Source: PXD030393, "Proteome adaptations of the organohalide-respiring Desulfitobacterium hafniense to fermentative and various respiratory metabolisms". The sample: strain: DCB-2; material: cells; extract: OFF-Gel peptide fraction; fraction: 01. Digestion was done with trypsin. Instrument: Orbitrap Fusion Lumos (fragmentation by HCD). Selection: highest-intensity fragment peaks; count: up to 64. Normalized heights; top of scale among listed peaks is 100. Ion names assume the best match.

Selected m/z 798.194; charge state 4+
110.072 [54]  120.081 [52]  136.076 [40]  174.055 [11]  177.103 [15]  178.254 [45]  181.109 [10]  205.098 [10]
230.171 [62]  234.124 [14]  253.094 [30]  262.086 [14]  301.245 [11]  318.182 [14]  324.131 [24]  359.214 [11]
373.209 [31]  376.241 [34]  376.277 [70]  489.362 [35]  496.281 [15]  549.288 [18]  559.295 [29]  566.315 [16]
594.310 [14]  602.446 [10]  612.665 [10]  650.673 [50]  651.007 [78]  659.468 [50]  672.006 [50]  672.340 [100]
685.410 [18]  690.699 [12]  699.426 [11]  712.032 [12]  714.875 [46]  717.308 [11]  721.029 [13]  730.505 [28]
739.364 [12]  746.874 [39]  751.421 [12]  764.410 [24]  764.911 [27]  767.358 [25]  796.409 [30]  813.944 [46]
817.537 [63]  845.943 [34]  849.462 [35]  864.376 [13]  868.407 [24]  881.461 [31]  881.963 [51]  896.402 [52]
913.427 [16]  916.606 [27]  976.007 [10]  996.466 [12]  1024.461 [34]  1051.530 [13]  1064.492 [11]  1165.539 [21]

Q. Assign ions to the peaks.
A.
- imm H, 110.072
- imm F, 120.081
- whole tag, 230.171
- a1, 301.245
- AHD internal, 324.131
- y1, 376.277
- y2, 489.362
- b3, 559.295
- y3, 602.446
- y4, 659.468
- b14(3+), 672.006
- b14(3+)+i, 672.340
- b15(3+), 721.029
- y5, 730.505
- b9(2+), 746.874
- b10(2+), 796.409
- y6, 817.537
- b11(2+), 845.943
- b12(2+), 881.461
- b12(2+)+i, 881.963
- y7, 916.606

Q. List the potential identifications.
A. [+229.1629]-VDDQGM[+15.9949]K[+229.1629]EDVVAHDFLVSAGLIK[+229.1629], confident, 99%

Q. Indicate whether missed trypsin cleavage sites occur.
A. 1 missed, following K7.

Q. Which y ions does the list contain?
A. y1, y2, y3, y4, y5, y6 and y7.

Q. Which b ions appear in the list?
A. b3, b9, b10, b11, b12, b14 and b15.

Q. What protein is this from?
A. Substrate-binding region of ABC-type glycine betaine transport system (Dhaf_2802, B8FXA7), residues 294 to 316.